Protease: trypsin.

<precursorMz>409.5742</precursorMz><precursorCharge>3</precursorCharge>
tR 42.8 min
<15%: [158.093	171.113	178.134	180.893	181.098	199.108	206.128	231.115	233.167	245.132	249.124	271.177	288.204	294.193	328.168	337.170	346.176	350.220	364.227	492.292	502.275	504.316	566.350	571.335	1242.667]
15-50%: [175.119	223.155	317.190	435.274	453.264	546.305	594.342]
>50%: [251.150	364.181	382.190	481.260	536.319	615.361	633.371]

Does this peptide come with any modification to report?
None to report.

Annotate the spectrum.
158.09 [y1-NH3], 171.11 [int(PT-CO)], 175.12 [y1], 181.10 [int(PT-H2O)], 199.11 [int(PT)], 223.16 [a2], 231.12 [int(MV)], 245.13 [int(LM)], 249.12 [int(TF)], 251.15 [b2], 271.18 [y2-NH3], 288.20 [y2], 317.19 [y5++], 328.17 [int(PTF-H2O)], 346.18 [int(PTF)], 364.18 [b3-H2O], 382.19 [b3], 435.27 [y3], 453.26 [a4], 481.26 [b4], 536.32 [y4], 566.35 [a5], 594.34 [b5], 615.36 [y5-H2O], 633.37 [y5]

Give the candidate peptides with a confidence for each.
HLMVLPTFLR
Confidence in the match: 99%

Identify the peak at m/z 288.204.
It is y2 at m/z 288.204: the last 2 residues (LR), charge 1+.

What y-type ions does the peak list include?
y1, y2, y3, y4 and y5.

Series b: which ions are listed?
b2, b3, b4 and b5.